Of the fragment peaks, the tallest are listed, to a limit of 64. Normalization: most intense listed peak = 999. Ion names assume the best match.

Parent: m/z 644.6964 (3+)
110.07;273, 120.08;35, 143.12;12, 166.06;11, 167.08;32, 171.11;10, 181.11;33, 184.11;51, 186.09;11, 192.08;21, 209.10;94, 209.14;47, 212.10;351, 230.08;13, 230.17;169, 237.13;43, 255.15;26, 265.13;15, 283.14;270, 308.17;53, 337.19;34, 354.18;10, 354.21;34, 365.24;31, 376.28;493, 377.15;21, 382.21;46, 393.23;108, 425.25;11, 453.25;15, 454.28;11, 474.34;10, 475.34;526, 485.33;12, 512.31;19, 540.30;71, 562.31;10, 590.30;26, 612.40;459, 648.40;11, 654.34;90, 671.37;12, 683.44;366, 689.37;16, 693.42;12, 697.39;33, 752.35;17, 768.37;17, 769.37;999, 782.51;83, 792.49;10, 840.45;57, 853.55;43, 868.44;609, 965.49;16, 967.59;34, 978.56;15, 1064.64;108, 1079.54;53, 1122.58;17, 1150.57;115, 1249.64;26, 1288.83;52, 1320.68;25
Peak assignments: 376.28 [y1+ +K(+229.16)] | 475.34 [y2+ +V] | 612.40 [y3+ +H] | 683.44 [y4+ +A] | 782.51 [y5+ +V] | 853.55 [y6+ +A] | 967.59 [y7+ +N] | 1064.64 [y8+ +P] | 393.23 [b1+ +(+229.16)-Y] | 540.30 [b2+ +F] | 654.34 [b3+ +N] | 769.37 [b4+ +D] | 868.44 [b5+ +V] | 965.49 [b6+ +P] | 1079.54 [b7+ +N] | 1150.57 [b8+ +A] | 1249.64 [b9+ +V] | 1320.68 [b10+ +A] | 752.35 [b4-NH3+] | 365.24 [a1+] | 512.31 [a2+] | 840.45 [a5+] | 1122.58 [a8+] | 143.12 [int(AV-CO)] | 171.11 [int(AV)] | 181.11 [int(AH-CO)] | 184.11 [int(PN-CO)] | 186.09 [int(NA)] | 209.10 [int(AH)] | 209.14 [int(HV-CO)] | 212.10 [int(PN)] | 230.08 [int(ND)] | 237.13 [int(HV)] | 283.14 [int(PNA)] | 308.17 [int(VAH)] | 377.15 [int(FND)] | 382.21 [int(VPNA)] | 453.25 [int(PNAVA)] | 590.30 [int(PNAVAH)] | 110.07 [immonium H] | 120.08 [immonium F] | 230.17 [intact tag]
Call: (+229.16)-YFNDVPNAVAHVK(+229.16)
How sure: 99%
PTMs: a TMT 6/10/11-plex tag on the N-terminus and a TMT 6/10/11-plex tag on K13; Molecular formula: C84[13C]8H140N20[15N]2O23; Theoretical neutral mass: 1931.0671 Da; Precursor error: +0.2 ppm; Share of listed intensity explained: 93%; Source protein: Ribosome hibernation promotion factor (hpf, Q99VM3); Location: 31-43; Stretches of unproven order: none

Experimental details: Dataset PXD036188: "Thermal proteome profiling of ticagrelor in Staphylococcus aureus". Organism: Staphylococcus aureus. Conditions of this sample: tmt mix: ticagrelor doses and temperatures (2D thermal proteome profiling). Peptides were produced with trypsin as the protease. Acquisition was done on Q Exactive.